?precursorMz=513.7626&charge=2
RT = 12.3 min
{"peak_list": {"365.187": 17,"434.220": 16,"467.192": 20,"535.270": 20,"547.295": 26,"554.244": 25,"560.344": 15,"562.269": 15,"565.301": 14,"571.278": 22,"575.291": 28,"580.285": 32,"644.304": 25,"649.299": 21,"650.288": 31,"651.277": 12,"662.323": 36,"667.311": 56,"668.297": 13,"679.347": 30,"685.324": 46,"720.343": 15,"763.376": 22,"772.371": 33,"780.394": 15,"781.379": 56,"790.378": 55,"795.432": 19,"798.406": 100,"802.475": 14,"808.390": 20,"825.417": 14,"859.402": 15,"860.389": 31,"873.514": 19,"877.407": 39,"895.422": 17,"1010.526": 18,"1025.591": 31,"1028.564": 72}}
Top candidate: EVINHSQSL - 99%
Modifications: none
Theoretical neutral mass: 1025.5142 Da
Precursor error: -3.4 ppm
Matched intensity: 49%
Cleavages seen: 6 of 8
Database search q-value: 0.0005
Organism: Homo sapiens
Marked peaks:
y4 434.220
y5 +H 571.278
y6 +N 685.324
y7 +I 798.406
b7 808.390
b8 +S 895.422
y6-18 667.311
y6-17 668.297
y7-18 780.394
y7-17 781.379
b5-18 575.291
b6-18 662.323
b7-18 790.378
b8-18 877.407
internal INH 365.187
internal NHSQ 467.192

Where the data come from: The sample under study is from Homo sapiens. Recorded for this sample: material: pleural effusion cells; clinical group: epithelioid malignant pleural mesothelioma; extract: HLA class I peptides (W6/32 immunoprecipitation). These are peptides measured without any protease digest. Source instrument: Bruker Daltonics timsTOF series.